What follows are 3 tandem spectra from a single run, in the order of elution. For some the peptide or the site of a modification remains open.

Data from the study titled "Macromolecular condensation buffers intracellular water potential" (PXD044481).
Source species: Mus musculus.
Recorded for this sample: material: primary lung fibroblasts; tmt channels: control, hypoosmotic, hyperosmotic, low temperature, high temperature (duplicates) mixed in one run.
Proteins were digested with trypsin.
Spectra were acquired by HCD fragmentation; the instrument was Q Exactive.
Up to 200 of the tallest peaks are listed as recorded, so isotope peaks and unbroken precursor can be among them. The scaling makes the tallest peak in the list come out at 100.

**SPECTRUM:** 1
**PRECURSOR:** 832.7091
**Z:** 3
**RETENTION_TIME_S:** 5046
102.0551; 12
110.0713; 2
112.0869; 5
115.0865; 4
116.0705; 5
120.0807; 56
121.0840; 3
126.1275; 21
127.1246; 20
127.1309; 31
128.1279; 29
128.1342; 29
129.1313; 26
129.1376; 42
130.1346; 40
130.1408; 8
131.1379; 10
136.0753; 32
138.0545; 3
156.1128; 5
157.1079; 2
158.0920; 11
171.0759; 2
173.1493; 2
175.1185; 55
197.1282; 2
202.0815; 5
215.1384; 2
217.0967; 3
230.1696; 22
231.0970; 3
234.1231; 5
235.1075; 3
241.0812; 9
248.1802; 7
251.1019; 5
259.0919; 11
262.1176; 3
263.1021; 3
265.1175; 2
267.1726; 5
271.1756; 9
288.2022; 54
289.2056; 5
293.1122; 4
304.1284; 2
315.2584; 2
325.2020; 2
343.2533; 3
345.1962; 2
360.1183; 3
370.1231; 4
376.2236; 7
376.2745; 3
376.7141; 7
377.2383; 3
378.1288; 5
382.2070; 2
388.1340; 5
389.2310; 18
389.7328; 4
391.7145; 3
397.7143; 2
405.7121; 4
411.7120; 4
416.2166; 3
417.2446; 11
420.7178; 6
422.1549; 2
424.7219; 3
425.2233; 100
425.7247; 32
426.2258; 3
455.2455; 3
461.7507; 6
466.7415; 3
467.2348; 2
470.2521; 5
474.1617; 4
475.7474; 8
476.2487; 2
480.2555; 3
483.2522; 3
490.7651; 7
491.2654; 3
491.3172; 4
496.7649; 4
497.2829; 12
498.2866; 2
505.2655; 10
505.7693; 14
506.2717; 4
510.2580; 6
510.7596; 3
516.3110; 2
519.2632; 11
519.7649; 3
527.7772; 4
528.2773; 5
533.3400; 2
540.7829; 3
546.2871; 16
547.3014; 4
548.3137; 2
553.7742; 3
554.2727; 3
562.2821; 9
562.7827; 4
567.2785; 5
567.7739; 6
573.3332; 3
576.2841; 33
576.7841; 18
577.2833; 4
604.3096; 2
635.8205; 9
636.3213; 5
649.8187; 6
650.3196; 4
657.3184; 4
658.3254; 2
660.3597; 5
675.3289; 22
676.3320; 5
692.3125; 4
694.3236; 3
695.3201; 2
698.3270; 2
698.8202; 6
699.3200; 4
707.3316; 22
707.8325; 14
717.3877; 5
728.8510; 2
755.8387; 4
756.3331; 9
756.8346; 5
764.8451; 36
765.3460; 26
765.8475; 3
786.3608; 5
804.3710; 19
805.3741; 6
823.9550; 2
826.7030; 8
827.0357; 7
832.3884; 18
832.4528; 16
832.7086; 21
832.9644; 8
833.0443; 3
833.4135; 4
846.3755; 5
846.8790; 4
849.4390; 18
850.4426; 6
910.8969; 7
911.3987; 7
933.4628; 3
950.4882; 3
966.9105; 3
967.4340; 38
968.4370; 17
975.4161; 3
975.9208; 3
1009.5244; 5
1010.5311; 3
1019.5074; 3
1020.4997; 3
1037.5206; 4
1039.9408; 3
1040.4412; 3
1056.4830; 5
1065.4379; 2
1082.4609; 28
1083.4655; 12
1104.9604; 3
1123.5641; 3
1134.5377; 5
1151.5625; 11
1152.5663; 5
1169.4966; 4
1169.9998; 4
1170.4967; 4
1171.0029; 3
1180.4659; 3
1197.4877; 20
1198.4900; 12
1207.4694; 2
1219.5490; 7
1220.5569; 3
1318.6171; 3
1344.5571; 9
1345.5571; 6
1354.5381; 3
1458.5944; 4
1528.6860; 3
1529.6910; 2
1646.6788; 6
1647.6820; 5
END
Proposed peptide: [TMT6plex]-FRGSGDTSNFDDYEEEEIR selected as M+1
Confidence: 0.99
Alternatives: none found
Neutral mass: 2495.105 Da (M+1 peak)
Marked peaks: 175.1185 y1 | 288.2022 y2 | 417.2446 y3 | 546.2871 y4 | 675.3289 y5 | 804.3710 y6 | 967.4340 y7 | 1082.4609 y8 | 1197.4877 y9 | 1344.5571 y10 | 1458.5944 y11 | 1646.6788 y13 | 377.2383 b1 | 533.3400 b2 | 267.1726 b2^2+ | 849.4390 b6 | 425.2233 b6^2+ | 950.4882 b7 | 475.7474 b7^2+ | 1037.5206 b8 | 519.2632 b8^2+ | 1151.5625 b9 | 576.2841 b9^2+ | 649.8187 b10^2+ | 707.3316 b11^2+ | 1528.6860 b12 | 764.8451 b12^2+ | 846.3755 b13^2+ | 910.8969 b14^2+ | 975.4161 b15^2+ | 1039.9408 b16^2+ | 157.1079 y1-H2O | 158.0920 y1-NH3 | 271.1756 y2-NH3 | 528.2773 y4-H2O | 657.3184 y5-H2O | 786.3608 y6-H2O | 1065.4379 y8-NH3 | 1180.4659 y9-NH3 | 516.3110 b2-NH3 | 573.3332 b3-NH3 | 660.3597 b4-NH3 | 717.3877 b5-NH3 | 416.2166 b6-H2O^2+ | 933.4628 b7-NH3 | 466.7415 b7-H2O^2+ | 467.2348 b7-NH3^2+ | 1019.5074 b8-H2O | 1020.4997 b8-NH3 | 510.2580 b8-H2O^2+ | 1134.5377 b9-NH3 | 567.2785 b9-H2O^2+ | 567.7739 b9-NH3^2+ | 698.3270 b11-H2O^2+ | 698.8202 b11-NH3^2+ | 755.8387 b12-H2O^2+ | 756.3331 b12-NH3^2+ | 966.9105 b15-NH3^2+ | 1009.5244 a8 | 1123.5641 a9 | 826.7030 precursor-NH3^3+ | 202.0815 internal SN | 231.0970 internal EE-CO | 234.1231 internal NF-CO | 235.1075 internal FD-CO | 241.0812 internal EE-H2O | 259.0919 internal EE | 262.1176 internal NF | 263.1021 internal FD | 265.1175 internal YE-CO | 293.1122 internal YE | 370.1231 internal EEE-H2O | 378.1288 internal FDD | 388.1340 internal EEE | 422.1549 internal YEE | 102.0551 imm(E) | 112.0869 imm(R-NH3) | 120.0807 imm(F) | 136.0753 imm(Y) | 230.1696 whole tag | 126.1275 tag reporter | 127.1246 tag reporter | 127.1309 tag reporter | 128.1279 tag reporter | 128.1342 tag reporter | 129.1313 tag reporter | 129.1376 tag reporter | 130.1346 tag reporter | 130.1408 tag reporter | 131.1379 tag reporter | 121.0840 imm(F) iso1 | 289.2056 y2 iso1 | 425.7247 b6^2+ iso1 | 426.2258 b6^2+ iso2 | 476.2487 b7^2+ iso1 | 510.7596 b8-H2O^2+ iso1 | 519.7649 b8^2+ iso1 | 576.7841 b9^2+ iso1 | 577.2833 b9^2+ iso2 | 650.3196 b10^2+ iso1 | 658.3254 y5-H2O iso1 | 676.3320 y5 iso1 | 699.3200 b11-NH3^2+ iso1 | 707.8325 b11^2+ iso1 | 756.8346 b12-NH3^2+ iso1 | 765.3460 b12^2+ iso1 | 765.8475 b12^2+ iso2 | 805.3741 y6 iso1 | 827.0357 precursor-NH3^3+ iso1 | 846.8790 b13^2+ iso1 | 850.4426 b6 iso1 | 911.3987 b14^2+ iso1 | 968.4370 y7 iso1 | 975.9208 b15^2+ iso1 | 1010.5311 a8 iso1 | 1040.4412 b16^2+ iso1 | 1083.4655 y8 iso1 | 1152.5663 b9 iso1 | 1198.4900 y9 iso1 | 1345.5571 y10 iso1 | 1529.6910 b12 iso1 | 1647.6820 y13 iso1

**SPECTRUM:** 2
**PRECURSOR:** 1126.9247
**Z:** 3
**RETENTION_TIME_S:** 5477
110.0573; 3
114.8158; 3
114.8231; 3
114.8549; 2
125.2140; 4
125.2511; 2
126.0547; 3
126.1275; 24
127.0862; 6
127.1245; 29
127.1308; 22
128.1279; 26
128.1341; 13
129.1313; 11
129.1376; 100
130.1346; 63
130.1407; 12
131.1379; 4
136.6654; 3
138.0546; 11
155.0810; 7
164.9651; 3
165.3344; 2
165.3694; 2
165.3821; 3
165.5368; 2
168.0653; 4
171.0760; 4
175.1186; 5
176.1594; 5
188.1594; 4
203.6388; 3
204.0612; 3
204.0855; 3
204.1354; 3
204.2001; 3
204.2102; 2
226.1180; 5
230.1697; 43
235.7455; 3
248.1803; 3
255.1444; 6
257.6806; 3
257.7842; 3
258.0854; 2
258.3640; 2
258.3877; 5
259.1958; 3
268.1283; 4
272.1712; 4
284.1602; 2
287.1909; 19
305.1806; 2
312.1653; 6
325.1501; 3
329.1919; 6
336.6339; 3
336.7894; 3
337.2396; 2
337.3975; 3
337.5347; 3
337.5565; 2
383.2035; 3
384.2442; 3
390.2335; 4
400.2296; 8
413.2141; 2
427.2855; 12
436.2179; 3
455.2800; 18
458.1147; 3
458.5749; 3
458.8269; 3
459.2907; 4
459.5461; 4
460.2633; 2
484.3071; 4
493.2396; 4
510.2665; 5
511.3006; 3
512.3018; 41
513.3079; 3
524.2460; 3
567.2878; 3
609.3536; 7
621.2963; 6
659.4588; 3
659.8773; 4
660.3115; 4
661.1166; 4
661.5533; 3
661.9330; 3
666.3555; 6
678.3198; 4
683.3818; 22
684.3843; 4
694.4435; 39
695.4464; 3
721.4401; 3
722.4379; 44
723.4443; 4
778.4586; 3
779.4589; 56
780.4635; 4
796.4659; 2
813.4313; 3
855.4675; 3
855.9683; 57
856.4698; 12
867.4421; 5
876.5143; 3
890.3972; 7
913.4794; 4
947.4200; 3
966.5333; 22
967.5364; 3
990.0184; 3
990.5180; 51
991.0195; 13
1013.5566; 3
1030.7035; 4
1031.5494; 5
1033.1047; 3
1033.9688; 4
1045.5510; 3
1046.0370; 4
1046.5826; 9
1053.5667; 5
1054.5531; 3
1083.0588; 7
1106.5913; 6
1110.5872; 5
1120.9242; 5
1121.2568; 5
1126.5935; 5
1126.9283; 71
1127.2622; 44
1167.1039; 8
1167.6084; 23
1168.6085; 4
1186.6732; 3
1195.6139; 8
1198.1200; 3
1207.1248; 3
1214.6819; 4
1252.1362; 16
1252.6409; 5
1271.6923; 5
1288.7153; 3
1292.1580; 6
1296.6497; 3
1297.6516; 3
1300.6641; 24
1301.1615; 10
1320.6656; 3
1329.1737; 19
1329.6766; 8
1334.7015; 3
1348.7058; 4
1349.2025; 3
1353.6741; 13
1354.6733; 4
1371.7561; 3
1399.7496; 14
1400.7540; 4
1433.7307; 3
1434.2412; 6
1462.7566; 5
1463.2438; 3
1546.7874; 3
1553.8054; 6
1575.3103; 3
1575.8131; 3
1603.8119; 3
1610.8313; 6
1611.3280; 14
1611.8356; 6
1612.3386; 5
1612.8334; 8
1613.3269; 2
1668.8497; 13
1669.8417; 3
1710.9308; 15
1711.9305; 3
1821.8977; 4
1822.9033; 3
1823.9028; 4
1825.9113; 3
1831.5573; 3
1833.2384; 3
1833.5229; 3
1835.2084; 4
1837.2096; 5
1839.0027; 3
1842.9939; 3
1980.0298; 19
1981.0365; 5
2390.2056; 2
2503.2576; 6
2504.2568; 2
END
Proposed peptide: [TMT6plex]-GPAGPIGPP[Oxidation]GPAGQPGDK[TMT6plex]GEGGSP[Oxidation]GLP[Oxidation]GIAGPR
Confidence: 0.75
Alternatives: none of these (prob. 0.25)
Neutral mass: 3377.752 Da
Marked peaks: 175.1186 y1 | 272.1712 y2 | 329.1919 y3 | 400.2296 y4 | 683.3818 y7 | 796.4659 y8 | 966.5333 y10 | 1053.5667 y11 | 1110.5872 y12 | 1167.6084 y13 | 1296.6497 y14 | 1353.6741 y15 | 1710.9308 y16 | 855.9683 y16^2+ | 913.4794 y17^2+ | 1980.0298 y19 | 990.5180 y19^2+ | 1054.5531 y20^2+ | 1083.0588 y21^2+ | 1167.1039 y23^2+ | 2390.2056 y24 | 1195.6139 y24^2+ | 2503.2576 y25 | 1252.1362 y25^2+ | 1300.6641 y26^2+ | 1329.1737 y27^2+ | 1434.2412 y29^2+ | 1462.7566 y30^2+ | 1546.7874 y32^2+ | 287.1909 b1 | 384.2442 b2 | 455.2800 b3 | 512.3018 b4 | 609.3536 b5 | 722.4379 b6 | 779.4589 b7 | 876.5143 b8 | 1046.5826 b10 | 1271.6923 b13 | 1399.7496 b14 | 1668.8497 b17 | 1013.5566 b18^2+ | 1106.5913 b20^2+ | 1207.1248 b23^2+ | 1292.1580 b25^2+ | 1348.7058 b26^2+ | 1433.7307 b28^2+ | 255.1444 y2-NH3 | 312.1653 y3-NH3 | 383.2035 y4-NH3 | 666.3555 y7-NH3 | 1045.5510 y20-H2O^2+ | 1046.0370 y20-NH3^2+ | 1320.6656 y27-NH3^2+ | 1198.1200 b23-H2O^2+ | 259.1958 a1 | 427.2855 a3 | 484.3071 a4 | 694.4435 a6 | 1371.7561 a14 | 1120.9242 precursor-H2O^3+ | 1126.9283 precursor^3+ | 127.0862 internal GP-CO | 155.0810 internal GP | 171.0760 internal P[Oxidation]G | 226.1180 internal QP | 268.1283 internal GPP[Oxidation] | 284.1602 internal P[Oxidation]GL | 325.1501 internal GPP[Oxidation]G | 436.2179 internal PP[Oxidation]GPA | 493.2396 internal PP[Oxidation]GPAG | 524.2460 internal P[Oxidation]GPAGQ | 684.3843 internal PGDK[TMT6plex]G | 813.4313 internal PGDK[TMT6plex]GE | 230.1697 whole tag | 126.1275 tag reporter | 127.1245 tag reporter | 127.1308 tag reporter | 128.1279 tag reporter | 128.1341 tag reporter | 129.1313 tag reporter | 129.1376 tag reporter | 130.1346 tag reporter | 130.1407 tag reporter | 131.1379 tag reporter | 513.3079 b4 iso1 | 695.4464 a6 iso1 | 723.4443 b6 iso1 | 780.4635 b7 iso1 | 856.4698 y16^2+ iso1 | 967.5364 y10 iso1 | 991.0195 y19^2+ iso1 | 1121.2568 precursor-H2O^3+ iso1 | 1127.2622 precursor^3+ iso1 | 1168.6085 y13 iso1 | 1252.6409 y25^2+ iso1 | 1297.6516 y14 iso1 | 1301.1615 y26^2+ iso1 | 1329.6766 y27^2+ iso1 | 1349.2025 b26^2+ iso1 | 1354.6733 y15 iso1 | 1400.7540 b14 iso1 | 1669.8417 b17 iso1 | 1711.9305 y16 iso1 | 1981.0365 y19 iso1 | 2504.2568 y25 iso1

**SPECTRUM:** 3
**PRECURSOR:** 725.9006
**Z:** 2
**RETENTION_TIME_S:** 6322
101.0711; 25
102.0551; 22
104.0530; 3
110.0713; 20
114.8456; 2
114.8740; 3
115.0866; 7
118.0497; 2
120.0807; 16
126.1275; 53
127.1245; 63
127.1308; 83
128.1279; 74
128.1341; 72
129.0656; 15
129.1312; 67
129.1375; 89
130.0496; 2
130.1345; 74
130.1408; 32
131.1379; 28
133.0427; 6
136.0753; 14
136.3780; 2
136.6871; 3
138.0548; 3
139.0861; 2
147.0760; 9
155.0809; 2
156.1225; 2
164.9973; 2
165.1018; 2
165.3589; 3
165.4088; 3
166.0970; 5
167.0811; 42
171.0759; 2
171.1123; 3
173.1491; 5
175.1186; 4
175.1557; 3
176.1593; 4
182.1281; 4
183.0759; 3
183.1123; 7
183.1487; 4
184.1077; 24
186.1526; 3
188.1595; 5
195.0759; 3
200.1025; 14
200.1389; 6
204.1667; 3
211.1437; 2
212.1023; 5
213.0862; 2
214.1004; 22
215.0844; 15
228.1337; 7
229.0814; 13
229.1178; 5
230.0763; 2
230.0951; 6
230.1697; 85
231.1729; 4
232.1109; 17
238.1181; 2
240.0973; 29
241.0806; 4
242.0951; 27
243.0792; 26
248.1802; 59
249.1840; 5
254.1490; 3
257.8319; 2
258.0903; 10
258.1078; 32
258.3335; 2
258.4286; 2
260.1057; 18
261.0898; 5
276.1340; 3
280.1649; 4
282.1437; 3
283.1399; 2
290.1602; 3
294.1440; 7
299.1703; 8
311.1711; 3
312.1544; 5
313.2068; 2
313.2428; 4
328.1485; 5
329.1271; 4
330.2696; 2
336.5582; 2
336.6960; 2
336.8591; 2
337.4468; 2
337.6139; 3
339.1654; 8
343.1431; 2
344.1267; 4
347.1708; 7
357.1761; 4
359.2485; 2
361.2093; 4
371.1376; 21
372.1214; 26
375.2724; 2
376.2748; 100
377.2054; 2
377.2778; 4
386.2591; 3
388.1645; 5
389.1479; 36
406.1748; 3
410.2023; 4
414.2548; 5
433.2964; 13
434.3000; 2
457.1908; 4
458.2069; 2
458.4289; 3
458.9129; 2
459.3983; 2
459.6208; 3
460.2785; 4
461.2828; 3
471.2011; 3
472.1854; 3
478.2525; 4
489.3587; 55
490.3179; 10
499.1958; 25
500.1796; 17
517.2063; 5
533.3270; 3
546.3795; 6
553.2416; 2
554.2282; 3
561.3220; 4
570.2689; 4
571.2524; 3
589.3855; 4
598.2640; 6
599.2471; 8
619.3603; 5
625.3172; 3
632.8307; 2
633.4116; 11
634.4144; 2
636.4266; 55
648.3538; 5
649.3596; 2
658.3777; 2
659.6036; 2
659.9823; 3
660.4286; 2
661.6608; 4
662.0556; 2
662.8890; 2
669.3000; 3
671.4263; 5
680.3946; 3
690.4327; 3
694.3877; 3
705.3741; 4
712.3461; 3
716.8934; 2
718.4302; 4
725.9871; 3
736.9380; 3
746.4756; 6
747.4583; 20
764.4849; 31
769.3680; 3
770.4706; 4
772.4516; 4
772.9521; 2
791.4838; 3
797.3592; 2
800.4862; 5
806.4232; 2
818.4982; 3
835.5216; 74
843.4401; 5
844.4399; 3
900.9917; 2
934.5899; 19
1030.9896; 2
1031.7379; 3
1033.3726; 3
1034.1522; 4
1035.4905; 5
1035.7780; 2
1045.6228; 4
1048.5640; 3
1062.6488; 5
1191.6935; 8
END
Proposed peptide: QMEQVAQFLK[TMT6plex]
Confidence: 0.99
Alternatives: none found
Neutral mass: 1449.787 Da
Marked peaks: 376.2748 y1 | 489.3587 y2 | 636.4266 y3 | 764.4849 y4 | 835.5216 y5 | 934.5899 y6 | 1062.6488 y7 | 1191.6935 y8 | 260.1057 b2 | 389.1479 b3 | 517.2063 b4 | 359.2485 y1-NH3 | 746.4756 y4-H2O | 747.4583 y4-NH3 | 818.4982 y5-NH3 | 1045.6228 y7-NH3 | 242.0951 b2-H2O | 243.0792 b2-NH3 | 371.1376 b3-H2O | 372.1214 b3-NH3 | 499.1958 b4-H2O | 500.1796 b4-NH3 | 598.2640 b5-H2O | 599.2471 b5-NH3 | 669.3000 b6-H2O | 797.3592 b7-H2O | 101.0711 a1 | 232.1109 a2 | 716.8934 precursor-H2O^2+ | 171.1123 internal VA | 200.1025 internal AQ | 200.1389 internal QV-CO | 228.1337 internal QV | 240.0973 internal EQ-H2O | 258.1078 internal EQ | 261.0898 internal ME | 276.1340 internal QF | 299.1703 internal QVA | 339.1654 internal EQV-H2O | 347.1708 internal AQF | 357.1761 internal EQV | 102.0551 imm(E) | 104.0530 imm(M) | 120.0807 imm(F) | 230.1697 whole tag | 126.1275 tag reporter | 127.1245 tag reporter | 127.1308 tag reporter | 128.1279 tag reporter | 128.1341 tag reporter | 129.1312 tag reporter | 129.1375 tag reporter | 130.1345 tag reporter | 130.1408 tag reporter | 131.1379 tag reporter | 231.1729 whole tag iso1 | 377.2778 y1 iso1